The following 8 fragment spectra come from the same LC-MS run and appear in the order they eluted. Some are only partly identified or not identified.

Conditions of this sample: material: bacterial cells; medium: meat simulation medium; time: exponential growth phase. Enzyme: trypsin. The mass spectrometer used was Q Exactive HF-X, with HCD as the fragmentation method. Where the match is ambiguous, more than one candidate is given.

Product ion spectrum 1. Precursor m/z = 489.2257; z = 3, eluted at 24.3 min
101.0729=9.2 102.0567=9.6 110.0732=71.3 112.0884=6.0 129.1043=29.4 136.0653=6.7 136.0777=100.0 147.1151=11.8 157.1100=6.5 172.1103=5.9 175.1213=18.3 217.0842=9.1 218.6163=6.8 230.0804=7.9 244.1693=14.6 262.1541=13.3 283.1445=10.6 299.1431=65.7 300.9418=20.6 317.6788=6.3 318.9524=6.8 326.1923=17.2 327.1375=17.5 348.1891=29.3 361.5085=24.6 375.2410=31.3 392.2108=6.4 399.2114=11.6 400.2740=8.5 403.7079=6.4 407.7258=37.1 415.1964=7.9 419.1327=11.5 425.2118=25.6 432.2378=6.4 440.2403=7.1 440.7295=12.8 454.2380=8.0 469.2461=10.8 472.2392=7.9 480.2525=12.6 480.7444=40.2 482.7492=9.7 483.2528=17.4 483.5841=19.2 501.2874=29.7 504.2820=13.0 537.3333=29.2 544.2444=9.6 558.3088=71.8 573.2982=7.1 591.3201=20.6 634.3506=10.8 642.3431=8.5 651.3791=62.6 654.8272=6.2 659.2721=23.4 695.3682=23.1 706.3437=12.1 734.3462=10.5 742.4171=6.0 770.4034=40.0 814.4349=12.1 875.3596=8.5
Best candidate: REEEDTDSEISR
Certainty: 0.90
Alternatives: -
Precursor mass error: +15.3 ppm; Matched intensity: 15%
Peaks accounted for: imm(E) = 102.0567 | imm(R-NH3) = 112.0884 | y1-H2O = 157.1100 | y1 = 175.1213 | y2 = 262.1541 | y3 = 375.2410 | b3 = 415.1964 | y4 = 504.2820 | b4 = 544.2444 | y5-H2O = 573.2982 | y5 = 591.3201 | b5 = 659.2721 | y6 = 706.3437 | b7 = 875.3596

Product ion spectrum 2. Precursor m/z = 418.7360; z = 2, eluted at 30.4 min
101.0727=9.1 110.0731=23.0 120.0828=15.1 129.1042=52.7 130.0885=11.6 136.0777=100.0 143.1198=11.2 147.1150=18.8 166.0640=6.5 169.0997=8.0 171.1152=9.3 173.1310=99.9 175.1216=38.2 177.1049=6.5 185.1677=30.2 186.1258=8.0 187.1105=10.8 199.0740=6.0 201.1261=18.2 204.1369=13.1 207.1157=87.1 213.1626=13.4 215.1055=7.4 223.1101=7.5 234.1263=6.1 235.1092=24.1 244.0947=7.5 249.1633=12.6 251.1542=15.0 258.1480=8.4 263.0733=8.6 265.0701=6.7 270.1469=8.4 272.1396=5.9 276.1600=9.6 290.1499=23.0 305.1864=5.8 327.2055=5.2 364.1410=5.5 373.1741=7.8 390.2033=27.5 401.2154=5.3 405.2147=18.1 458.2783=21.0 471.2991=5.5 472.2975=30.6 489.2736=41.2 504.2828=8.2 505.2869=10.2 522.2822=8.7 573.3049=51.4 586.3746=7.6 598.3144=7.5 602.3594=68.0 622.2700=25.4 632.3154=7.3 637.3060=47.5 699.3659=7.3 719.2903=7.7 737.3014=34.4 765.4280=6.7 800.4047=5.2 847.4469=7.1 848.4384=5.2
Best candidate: AYIVNEK
Certainty: 0.99
Alternatives: -
Precursor mass error: +16.1 ppm; Matched intensity: 38%
Peaks accounted for: y1-H2O = 129.1042 | y1-NH3 = 130.0885 | imm(Y) = 136.0777 | y1 = 147.1150 | a2 = 207.1157 | b2 = 235.1092 | y2-H2O = 258.1480 | y2 = 276.1600 | internal-IVN = 327.2055 | y3-NH3 = 373.1741 | y3 = 390.2033 | y4 = 489.2736 | y5 = 602.3594 | y6 = 765.4280

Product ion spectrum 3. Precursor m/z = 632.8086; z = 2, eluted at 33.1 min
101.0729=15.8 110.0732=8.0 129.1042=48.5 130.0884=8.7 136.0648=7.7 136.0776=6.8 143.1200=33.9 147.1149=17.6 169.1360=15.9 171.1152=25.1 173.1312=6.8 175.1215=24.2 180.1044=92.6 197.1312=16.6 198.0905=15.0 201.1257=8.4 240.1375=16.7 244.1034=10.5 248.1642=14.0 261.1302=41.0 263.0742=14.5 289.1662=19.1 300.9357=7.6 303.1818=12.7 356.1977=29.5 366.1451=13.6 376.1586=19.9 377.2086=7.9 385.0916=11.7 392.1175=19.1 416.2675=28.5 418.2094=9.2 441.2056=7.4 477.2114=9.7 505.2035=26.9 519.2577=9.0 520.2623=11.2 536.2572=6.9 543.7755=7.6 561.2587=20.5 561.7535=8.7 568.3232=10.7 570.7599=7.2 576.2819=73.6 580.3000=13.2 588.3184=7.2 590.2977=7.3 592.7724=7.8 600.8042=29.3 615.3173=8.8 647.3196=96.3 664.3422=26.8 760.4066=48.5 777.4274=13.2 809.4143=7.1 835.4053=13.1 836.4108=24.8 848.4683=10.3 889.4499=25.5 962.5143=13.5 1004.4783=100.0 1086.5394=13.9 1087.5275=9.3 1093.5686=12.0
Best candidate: LM(+15.99)DELAGTENR
Certainty: 0.90
Alternatives: -
Precursor mass error: +20.6 ppm; Matched intensity: 44%
Peaks accounted for: y1 = 175.1215 | b2-CH4SO = 197.1312 | b2 = 261.1302 | y2 = 289.1662 | b3 = 376.1586 | internal-M(+15.99)DE = 392.1175 | y3 = 418.2094 | b4-CH4SO = 441.2056 | a4 = 477.2114 | b4 = 505.2035 | y4 = 519.2577 | y5 = 576.2819 | p-CH4SO^2 = 600.8042 | y6 = 647.3196 | y7 = 760.4066 | y8 = 889.4499 | y9 = 1004.4783

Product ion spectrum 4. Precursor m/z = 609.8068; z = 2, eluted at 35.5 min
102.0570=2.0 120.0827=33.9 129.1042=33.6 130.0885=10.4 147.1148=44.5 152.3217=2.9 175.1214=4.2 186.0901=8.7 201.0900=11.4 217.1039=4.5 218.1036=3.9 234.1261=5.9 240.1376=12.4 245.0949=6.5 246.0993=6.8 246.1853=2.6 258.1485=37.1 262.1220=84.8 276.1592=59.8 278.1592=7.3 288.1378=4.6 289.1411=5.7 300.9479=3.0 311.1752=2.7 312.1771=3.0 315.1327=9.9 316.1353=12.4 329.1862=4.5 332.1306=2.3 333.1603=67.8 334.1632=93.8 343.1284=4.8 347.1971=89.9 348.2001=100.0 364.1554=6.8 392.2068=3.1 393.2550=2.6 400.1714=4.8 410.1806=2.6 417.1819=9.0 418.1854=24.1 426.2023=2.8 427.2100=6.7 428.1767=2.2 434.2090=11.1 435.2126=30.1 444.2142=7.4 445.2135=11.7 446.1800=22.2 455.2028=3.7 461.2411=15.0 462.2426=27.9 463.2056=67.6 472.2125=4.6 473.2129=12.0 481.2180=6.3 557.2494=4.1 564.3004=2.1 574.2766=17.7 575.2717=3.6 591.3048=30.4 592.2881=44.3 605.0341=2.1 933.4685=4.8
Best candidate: DGLSQEELAEK
Certainty: 0.90
Alternatives: -
Precursor mass error: +17.6 ppm; Matched intensity: 21%
Peaks accounted for: y1-NH3 = 130.0885 | y1 = 147.1148 | a3 = 258.1485 | y2 = 276.1592 | y3-H2O = 329.1862 | y3 = 347.1971 | y8 = 933.4685

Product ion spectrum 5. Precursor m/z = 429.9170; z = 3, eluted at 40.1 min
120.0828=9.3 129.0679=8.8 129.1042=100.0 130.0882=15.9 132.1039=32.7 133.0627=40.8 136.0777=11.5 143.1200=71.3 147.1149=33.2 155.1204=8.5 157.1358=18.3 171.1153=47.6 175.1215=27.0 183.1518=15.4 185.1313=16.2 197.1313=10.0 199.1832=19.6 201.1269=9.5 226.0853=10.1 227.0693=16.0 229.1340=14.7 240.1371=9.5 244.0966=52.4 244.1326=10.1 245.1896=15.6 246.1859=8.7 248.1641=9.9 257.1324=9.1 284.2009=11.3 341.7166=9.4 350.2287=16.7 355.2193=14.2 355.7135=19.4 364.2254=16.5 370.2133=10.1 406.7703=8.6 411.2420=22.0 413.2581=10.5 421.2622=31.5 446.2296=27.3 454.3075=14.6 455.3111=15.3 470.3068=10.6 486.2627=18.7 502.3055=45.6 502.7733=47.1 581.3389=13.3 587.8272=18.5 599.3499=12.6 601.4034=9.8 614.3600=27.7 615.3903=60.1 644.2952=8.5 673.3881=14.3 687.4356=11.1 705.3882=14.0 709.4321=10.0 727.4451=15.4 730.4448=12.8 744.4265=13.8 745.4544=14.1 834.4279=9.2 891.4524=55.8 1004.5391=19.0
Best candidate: IGILGEDDKVTK
Certainty: 0.99
Alternatives: -
Precursor mass error: +16.3 ppm; Matched intensity: 37%
Peaks accounted for: y1-H2O = 129.1042 | y1-NH3 = 130.0882 | a2 = 143.1200 | y1 = 147.1149 | b2 = 171.1153 | y2 = 248.1641 | b3 = 284.2009 | y8^2 = 446.2296 | b5 = 454.3075 | y9^2 = 502.7733 | y11^2 = 587.8272 | y6 = 705.3882 | y7 = 834.4279 | y8 = 891.4524 | y9 = 1004.5391
Probable co-eluting peptide: KELDKLI, 2+, precursor 429.78. Ions: y1 = 132.1039 | y2 = 245.1896 | b4 = 486.2627 | y5 = 601.4034 | b5 = 614.3600 | b6 = 727.4451 | y6 = 730.4448

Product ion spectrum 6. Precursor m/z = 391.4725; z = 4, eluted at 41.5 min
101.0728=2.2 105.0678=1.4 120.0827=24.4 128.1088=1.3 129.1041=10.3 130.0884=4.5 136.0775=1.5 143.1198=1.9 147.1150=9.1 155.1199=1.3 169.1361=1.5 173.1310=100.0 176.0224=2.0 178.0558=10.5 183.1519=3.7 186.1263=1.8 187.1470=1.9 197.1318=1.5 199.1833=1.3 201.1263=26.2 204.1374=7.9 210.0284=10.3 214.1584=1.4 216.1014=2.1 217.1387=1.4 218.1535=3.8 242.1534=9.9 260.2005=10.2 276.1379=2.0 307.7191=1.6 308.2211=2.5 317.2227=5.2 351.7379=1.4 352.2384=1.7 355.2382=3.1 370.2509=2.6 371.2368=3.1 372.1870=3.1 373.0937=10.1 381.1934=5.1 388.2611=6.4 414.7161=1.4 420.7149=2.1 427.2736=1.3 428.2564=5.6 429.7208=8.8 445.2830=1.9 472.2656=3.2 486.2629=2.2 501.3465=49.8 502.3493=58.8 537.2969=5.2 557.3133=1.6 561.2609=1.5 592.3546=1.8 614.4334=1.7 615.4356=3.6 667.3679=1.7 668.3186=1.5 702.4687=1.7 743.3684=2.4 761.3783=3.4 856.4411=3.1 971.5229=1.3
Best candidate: SQAHHISPIFQIGK
Certainty: 0.99
Alternatives: -
Precursor mass error: +15.6 ppm; Matched intensity: 23%
Peaks accounted for: imm(Q) = 101.0728 | imm(F) = 120.0827 | y1-H2O = 129.1041 | y1-NH3 = 130.0884 | y1 = 147.1150 | y2-H2O = 186.1263 | y2 = 204.1374 | b2 = 216.1014 | y3 = 317.2227 | b7-H2O^2 = 372.1870 | b7^2 = 381.1934 | b8-H2O^2 = 420.7149 | y4-H2O = 427.2736 | y4-NH3 = 428.2564 | b8^2 = 429.7208 | y4 = 445.2830 | b9^2 = 486.2629 | b5 = 561.2609 | y5 = 592.3546 | b7-H2O = 743.3684 | b7 = 761.3783 | b9 = 971.5229

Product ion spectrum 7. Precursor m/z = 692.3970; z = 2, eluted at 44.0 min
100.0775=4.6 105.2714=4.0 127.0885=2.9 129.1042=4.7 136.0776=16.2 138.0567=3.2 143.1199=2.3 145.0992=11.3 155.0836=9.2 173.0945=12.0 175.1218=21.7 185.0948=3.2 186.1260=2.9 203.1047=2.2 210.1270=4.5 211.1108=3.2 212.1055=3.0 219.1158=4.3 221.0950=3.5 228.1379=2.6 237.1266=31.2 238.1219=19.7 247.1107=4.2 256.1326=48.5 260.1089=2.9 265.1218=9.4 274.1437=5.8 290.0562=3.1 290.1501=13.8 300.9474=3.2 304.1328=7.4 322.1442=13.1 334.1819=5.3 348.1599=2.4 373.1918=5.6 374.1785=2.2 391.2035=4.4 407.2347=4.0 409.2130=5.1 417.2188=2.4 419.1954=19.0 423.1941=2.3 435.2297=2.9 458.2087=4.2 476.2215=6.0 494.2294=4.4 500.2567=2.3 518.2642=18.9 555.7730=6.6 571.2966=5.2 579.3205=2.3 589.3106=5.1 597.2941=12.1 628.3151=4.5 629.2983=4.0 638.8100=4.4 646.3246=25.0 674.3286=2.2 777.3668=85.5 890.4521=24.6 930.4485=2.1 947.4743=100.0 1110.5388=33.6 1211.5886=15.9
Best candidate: GKSQAILYSAFAK
Certainty: 0.60
Alternatives: -
Peaks accounted for: imm(Y) = 136.0776 | b2 = 186.1260 | b3-NH3 = 256.1326

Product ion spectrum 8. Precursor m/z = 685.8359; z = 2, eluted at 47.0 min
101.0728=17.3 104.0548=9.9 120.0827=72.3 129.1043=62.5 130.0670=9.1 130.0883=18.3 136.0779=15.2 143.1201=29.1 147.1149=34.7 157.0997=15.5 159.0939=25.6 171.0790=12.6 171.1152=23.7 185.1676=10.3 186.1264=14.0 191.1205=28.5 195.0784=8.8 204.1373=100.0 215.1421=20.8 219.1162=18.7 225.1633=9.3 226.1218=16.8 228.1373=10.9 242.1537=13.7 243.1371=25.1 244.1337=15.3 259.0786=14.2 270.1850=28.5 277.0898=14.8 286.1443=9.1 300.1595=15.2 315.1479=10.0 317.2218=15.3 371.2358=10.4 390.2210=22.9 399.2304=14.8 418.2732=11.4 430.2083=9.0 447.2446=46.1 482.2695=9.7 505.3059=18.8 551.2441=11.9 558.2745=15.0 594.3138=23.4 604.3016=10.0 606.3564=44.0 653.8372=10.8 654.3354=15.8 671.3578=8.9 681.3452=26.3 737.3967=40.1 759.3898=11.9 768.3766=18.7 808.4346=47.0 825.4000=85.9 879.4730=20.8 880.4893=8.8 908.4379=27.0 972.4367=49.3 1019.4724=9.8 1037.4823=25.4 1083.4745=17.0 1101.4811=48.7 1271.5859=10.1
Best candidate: VGIEM(+15.99)GSSFGWGK
Certainty: 0.99
Alternatives: -
Precursor mass error: +17.2 ppm; Matched intensity: 68%
Peaks accounted for: imm(M) = 104.0548 | imm(F) = 120.0827 | a2 = 129.1043 | y1-NH3 = 130.0883 | internal-GI-CO = 143.1201 | y1 = 147.1149 | b2 = 157.0997 | imm(W) = 159.0939 | internal-GI = 171.1152 | y2-H2O = 186.1264 | y2 = 204.1373 | internal-IE-CO = 215.1421 | internal-IE = 243.1371 | internal-EM(+15.99)-H2O = 259.0786 | b3 = 270.1850 | internal-EM(+15.99) = 277.0898 | internal-GIE = 300.1595 | a4 = 371.2358 | y3 = 390.2210 | b4 = 399.2304 | y4 = 447.2446 | b5-CH4SO = 482.2695 | y10^2 = 551.2441 | y5 = 594.3138 | p-CH4SO^2 = 653.8372 | p-CH4SO^2 13C = 654.3354 | y6 = 681.3452 | y7 = 768.3766 | y8 = 825.4000 | y9-CH4SO = 908.4379 | y9 = 972.4367 | y10-CH4SO = 1037.4823 | y10-H2O = 1083.4745 | y10 = 1101.4811 | y12 = 1271.5859